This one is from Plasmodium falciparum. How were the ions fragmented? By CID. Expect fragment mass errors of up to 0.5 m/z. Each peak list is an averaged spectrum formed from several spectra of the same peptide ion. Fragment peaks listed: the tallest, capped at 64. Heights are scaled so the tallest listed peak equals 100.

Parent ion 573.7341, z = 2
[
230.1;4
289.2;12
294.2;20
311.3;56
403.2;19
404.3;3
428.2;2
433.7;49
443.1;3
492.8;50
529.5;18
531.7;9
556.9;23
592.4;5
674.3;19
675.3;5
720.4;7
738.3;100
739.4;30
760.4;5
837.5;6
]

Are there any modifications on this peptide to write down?
Yes. Modification list: phosphorylation on S1 and oxidation on M4.

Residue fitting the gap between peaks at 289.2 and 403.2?
Taking the difference yields 114.0, in agreement with asparagine (N), residue mass 114.0.

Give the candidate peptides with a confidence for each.
S[Phospho]IQM[Oxidation]TSNNR (confidence 99%)

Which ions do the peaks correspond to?
289.2 -> y2; 403.2 -> y3; 738.3 -> y6; 433.7 -> y7^2; 720.4 -> y6-H2O; 311.3 -> b3-H3PO4; 760.4 -> b7-H3PO4; 404.3 -> y3 iso1; 739.4 -> y6 iso1